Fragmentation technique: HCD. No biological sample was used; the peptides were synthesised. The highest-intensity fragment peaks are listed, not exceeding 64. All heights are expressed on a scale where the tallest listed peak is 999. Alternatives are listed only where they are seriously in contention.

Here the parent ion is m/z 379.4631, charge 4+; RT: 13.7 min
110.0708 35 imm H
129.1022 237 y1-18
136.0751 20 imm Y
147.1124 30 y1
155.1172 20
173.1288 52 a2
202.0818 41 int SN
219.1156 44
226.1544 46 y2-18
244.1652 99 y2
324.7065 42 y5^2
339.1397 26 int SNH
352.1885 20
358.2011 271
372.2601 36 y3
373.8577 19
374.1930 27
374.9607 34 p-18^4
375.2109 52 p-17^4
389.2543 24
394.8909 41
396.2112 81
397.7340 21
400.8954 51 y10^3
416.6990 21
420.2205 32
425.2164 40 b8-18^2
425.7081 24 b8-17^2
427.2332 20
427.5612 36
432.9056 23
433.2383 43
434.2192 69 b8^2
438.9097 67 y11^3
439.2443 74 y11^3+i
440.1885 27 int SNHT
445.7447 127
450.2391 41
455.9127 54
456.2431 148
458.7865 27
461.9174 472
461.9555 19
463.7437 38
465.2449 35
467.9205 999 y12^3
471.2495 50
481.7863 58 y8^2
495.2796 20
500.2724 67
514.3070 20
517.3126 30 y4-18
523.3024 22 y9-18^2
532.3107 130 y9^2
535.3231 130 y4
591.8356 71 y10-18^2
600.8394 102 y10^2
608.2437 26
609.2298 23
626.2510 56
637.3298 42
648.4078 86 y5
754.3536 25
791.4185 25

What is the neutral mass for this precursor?
Mass (neutral) 1513.823 Da, computed as (m/z − 1.00728) × 4.

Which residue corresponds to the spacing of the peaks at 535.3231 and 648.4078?
Taking the difference yields 113.0847, in agreement with leucine or isoleucine (L/I), residue mass 113.0841.

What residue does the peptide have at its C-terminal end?
Lysine, i.e. K.

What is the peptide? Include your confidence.
LSNHTGEKLYKPK, 0.99

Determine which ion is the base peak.
Peak m/z 467.9205 -> y12^3: the last 12 residues (SNHTGEKLYKPK), charge 3+.

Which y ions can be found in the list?
y1, y2, y3, y4, y5, y8, y9, y10, y11 and y12.